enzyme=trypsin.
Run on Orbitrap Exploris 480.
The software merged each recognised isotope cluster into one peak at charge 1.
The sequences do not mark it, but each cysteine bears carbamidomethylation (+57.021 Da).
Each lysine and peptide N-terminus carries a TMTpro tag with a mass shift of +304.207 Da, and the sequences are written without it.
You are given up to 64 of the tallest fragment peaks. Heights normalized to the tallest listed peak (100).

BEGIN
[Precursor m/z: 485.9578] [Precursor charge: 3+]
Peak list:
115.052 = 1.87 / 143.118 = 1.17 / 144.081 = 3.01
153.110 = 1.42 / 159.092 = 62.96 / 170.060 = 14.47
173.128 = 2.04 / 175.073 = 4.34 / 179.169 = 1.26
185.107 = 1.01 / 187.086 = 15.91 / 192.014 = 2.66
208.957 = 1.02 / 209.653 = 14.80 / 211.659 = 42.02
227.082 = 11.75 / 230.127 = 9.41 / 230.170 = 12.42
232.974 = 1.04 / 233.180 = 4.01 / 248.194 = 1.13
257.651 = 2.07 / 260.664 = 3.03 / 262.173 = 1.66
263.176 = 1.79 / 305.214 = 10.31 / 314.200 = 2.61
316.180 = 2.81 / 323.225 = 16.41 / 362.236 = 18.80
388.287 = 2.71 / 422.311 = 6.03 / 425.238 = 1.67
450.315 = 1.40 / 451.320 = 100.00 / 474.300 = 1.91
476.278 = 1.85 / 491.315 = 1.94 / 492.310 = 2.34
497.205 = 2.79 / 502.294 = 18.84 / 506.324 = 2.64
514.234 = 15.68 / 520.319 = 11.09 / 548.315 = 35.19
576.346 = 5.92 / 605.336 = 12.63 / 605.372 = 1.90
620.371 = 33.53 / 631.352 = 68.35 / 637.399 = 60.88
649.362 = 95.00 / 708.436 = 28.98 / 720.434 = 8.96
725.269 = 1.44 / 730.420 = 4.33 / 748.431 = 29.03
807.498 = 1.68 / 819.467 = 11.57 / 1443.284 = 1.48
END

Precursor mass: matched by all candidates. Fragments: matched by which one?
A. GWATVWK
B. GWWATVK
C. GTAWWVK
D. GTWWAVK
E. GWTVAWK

Chosen: E (GWTVAWK).

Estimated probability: 0.99
What each peak is:
* 159.092 = W immonium
* 305.214 = cleaved tag
* 362.236 = b1
* 451.320 = y1
* 520.319 = a2
* 548.315 = b2
* 620.371 = y2-NH3
* 631.352 = b3-H2O
* 637.399 = y2
* 649.362 = b3
* 708.436 = y3
* 720.434 = a4
* 730.420 = b4-H2O
* 748.431 = b4
* 807.498 = y4
* 819.467 = b5